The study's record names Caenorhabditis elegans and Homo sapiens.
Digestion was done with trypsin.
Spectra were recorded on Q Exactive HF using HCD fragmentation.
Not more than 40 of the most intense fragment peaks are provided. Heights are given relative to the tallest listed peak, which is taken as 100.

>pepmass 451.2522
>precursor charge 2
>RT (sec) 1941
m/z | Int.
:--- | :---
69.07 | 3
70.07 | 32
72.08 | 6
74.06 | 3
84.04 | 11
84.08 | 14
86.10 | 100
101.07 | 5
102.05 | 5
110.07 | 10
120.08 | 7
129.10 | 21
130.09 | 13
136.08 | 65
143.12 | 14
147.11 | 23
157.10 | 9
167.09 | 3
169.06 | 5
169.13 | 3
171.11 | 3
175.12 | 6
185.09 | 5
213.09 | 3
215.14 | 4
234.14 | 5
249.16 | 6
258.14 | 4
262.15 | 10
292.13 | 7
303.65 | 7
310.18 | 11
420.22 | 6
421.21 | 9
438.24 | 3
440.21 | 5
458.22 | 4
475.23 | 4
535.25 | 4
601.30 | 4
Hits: {"SPDTILQK": "good, 85%", "something unlisted": "speculative, 15%"}
Modified residues: none | Formula: C39H68N10O14 | Calculated monoisotopic mass: 900.4916 Da | Mass error: -2.0 ppm | Intensity explained: 53% | Backbone bonds with an ion: 2 of 7 | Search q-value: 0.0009 | Protein's organism: Homo sapiens | Residues the ladder does not order: S1-P2, D3-Q7
Peak identities:
70.07: imm P
74.06: imm T
84.04: imm Q-NH3
84.08: imm K-NH3
86.10: imm L/I
101.07: imm Q
129.10: y1-H2O
130.09: y1-NH3
147.11: y1
157.10: a2
185.09: b2
213.09: internal-PD
215.14: internal-TI
258.14: y2-NH3